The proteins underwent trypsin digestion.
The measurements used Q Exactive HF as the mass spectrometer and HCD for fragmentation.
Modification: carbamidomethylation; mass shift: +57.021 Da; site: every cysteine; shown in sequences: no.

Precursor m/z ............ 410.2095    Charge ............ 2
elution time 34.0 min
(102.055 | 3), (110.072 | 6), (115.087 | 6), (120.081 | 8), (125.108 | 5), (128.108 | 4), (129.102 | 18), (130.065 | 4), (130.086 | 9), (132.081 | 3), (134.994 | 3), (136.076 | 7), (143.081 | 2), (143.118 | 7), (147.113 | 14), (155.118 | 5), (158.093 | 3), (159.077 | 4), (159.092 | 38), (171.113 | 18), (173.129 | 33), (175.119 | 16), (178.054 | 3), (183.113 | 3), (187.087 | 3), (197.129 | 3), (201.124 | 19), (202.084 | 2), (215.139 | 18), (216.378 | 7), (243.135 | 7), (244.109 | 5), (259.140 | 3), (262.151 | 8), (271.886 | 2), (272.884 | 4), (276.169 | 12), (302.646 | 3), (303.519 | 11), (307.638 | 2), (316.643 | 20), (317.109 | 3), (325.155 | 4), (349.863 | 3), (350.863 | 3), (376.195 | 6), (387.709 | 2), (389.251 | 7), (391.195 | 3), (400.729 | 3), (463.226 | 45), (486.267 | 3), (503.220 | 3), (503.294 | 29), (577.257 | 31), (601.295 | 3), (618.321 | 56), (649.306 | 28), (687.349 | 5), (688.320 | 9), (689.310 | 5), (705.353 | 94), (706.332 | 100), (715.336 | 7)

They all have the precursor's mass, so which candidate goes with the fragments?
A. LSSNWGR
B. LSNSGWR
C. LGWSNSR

C.

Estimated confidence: near certain
Peak labels: [(706.332, "y6"), (463.226, "y4"), (159.092, "imm(W)"), (649.306, "y5"), (316.643, "y5-NH3++"), (171.113, "b2"), (175.119, "y1"), (688.320, "y6-H2O"), (262.151, "y2"), (143.118, "a2"), (376.195, "y3"), (325.155, "y5++"), (158.093, "y1-NH3")]